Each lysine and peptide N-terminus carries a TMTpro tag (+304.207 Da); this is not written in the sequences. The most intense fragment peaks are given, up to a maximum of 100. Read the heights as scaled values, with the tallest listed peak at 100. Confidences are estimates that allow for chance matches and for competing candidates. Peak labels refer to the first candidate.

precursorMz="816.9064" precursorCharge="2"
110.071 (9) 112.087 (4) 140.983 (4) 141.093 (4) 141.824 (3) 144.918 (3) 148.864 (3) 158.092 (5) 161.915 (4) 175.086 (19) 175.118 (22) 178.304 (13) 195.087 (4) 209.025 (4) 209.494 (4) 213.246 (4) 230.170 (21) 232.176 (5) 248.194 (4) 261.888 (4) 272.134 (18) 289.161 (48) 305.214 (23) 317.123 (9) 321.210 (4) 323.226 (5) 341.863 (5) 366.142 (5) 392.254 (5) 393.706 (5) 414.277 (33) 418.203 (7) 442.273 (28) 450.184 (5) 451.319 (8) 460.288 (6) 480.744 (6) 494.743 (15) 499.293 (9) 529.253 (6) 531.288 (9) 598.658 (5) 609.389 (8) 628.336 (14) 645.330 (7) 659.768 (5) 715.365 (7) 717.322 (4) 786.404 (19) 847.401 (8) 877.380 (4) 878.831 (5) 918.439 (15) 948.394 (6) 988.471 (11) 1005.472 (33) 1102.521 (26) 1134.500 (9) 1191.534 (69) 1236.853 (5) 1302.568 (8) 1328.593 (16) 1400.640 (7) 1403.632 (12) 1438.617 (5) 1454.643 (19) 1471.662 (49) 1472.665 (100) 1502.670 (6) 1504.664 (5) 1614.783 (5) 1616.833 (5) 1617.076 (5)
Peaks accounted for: 175.118 = y1 +R | 289.161 = y2 +N | 418.203 = y3 +E | 531.288 = y4 +L | 645.330 = y5 +N | 847.401 = y6 +W[+15.9949] | 918.439 = y7 +A | 1005.472 = y8 +S | 1191.534 = y10 +GE | 442.273 = b1 +H | 499.293 = b2 +G | 628.336 = b3 +E | 715.365 = b4 +S | 786.404 = b5 +A | 393.706 = b5(2+) | 988.471 = b6 +W[+15.9949] | 494.743 = b6(2+) | 1102.521 = b7 +N | 158.092 = y1-NH3 | 272.134 = y2-NH3 | 414.277 = a1 | 317.123 = internal W[+15.9949]N | 110.071 = H immonium | 112.087 = R-NH3 immonium | 305.214 = cleaved tag
Suggested sequence: HGESAW[+15.9949]NLENR (very likely, 90%)
Modified residues: oxidation on W6 | Elemental formula: C63[13C]7H106N20[15N]2O23 | Monoisotopic mass: 1631.7977 Da | Precursor mass error: +0.4 ppm | Backbone bonds with an ion: 10 of 10 | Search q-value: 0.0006 | Protein: Phosphoglycerate mutase 1 (Pgam1, Q9DBJ1) | Species: Mus musculus | Neutral mass: 1631.798 Da | Residues the ladder does not order: none

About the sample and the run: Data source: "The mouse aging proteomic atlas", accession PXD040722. Species sampled: Mus musculus. Sample details: strain: C57BL/6J; genotype: wild type; mixed in run: ages 6, 15, 24 and 30 months. Digestion of the proteins employed trypsin. Measurements were performed with Orbitrap Fusion Lumos as the instrument.